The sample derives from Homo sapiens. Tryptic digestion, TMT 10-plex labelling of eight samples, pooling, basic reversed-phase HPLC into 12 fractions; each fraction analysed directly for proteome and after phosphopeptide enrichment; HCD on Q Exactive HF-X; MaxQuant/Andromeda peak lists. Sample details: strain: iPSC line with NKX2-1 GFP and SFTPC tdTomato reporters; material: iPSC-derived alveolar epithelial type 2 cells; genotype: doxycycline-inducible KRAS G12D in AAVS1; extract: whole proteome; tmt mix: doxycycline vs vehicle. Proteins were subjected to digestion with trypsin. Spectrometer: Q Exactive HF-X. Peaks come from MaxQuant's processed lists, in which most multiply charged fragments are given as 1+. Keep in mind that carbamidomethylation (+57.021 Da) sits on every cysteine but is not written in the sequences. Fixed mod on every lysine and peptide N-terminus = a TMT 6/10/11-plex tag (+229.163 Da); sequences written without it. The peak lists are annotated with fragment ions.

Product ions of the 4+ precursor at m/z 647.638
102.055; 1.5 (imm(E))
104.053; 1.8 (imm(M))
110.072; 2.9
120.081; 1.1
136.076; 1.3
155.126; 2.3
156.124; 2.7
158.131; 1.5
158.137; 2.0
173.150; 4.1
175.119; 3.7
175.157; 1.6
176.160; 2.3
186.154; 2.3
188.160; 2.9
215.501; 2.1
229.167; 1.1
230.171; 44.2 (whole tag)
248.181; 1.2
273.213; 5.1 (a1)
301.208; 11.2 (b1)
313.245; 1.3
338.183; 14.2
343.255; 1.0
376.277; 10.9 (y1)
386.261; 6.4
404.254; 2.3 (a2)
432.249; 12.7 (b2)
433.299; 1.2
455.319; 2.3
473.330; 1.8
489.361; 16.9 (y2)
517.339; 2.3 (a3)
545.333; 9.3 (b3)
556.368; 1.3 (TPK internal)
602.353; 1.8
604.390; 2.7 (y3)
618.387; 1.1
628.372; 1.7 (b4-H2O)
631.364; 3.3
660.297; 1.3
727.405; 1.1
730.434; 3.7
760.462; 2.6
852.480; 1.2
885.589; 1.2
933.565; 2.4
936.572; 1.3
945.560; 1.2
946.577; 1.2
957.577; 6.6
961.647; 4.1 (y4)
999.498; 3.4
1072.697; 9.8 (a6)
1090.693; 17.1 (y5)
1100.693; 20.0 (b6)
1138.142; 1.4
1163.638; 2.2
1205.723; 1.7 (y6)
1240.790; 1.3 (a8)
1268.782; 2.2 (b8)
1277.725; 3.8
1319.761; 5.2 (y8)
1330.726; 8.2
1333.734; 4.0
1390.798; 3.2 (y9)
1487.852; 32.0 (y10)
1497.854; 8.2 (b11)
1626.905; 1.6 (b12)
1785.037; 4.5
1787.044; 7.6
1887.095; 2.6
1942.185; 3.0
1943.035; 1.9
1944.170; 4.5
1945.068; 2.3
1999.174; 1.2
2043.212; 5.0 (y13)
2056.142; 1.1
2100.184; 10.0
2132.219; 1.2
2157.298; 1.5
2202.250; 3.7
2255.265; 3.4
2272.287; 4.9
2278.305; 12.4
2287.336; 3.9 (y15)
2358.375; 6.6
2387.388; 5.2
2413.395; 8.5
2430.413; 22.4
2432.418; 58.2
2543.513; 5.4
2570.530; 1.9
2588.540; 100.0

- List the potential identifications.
  AMLTPKPAGGDEKDIK
Match probability: 99%

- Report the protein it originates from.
  Proliferation marker protein Ki-67 (MKI67, P46013), residues 1173 to 1188.

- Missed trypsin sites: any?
  Uncut after K13; total 1.

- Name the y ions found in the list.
  y1, y2, y3, y4, y5, y6, y8, y9, y10, y13 and y15.